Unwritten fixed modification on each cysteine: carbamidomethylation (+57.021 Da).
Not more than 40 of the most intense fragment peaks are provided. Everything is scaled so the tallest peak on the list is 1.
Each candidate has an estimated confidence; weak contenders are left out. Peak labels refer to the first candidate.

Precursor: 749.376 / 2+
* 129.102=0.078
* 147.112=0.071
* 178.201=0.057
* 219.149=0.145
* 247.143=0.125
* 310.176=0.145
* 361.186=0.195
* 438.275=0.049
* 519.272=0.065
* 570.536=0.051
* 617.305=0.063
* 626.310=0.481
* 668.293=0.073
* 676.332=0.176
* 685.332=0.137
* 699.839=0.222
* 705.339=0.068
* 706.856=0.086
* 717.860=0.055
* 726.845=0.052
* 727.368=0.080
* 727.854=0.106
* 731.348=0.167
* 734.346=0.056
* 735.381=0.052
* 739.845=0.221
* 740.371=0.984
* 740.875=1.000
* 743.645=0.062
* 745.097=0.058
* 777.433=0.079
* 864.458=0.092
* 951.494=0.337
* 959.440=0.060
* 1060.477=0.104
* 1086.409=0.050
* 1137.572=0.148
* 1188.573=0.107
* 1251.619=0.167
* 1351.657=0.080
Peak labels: y1-H2O (129.102); y1 (147.112); a2 (219.149); b2 (247.143); y2 (310.176); b3 (361.186); y3 (438.275); y10-H2O^2 (617.305); y10^2 (626.310); b11^2 (676.332); y11^2 (699.839); precursor-H2O^2 (740.371); precursor-NH3^2 (740.875); y6 (777.433); y7 (864.458); y8 (951.494); b8 (959.440); b9 (1060.477); y9 (1137.572); b10 (1188.573); y10 (1251.619); b11 (1351.657)
Assignment: VFNWSSTHTKYK
Certainty: 0.99
Monoisotopic mass: 1496.7412 Da | Share of listed intensity explained: 77% | Bond coverage: 10 of 11 | Observed mass: 1496.737 Da

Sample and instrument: Experimental condition: run type: standard. The spectra were recorded with HCD fragmentation. Origin: chemical peptide synthesis.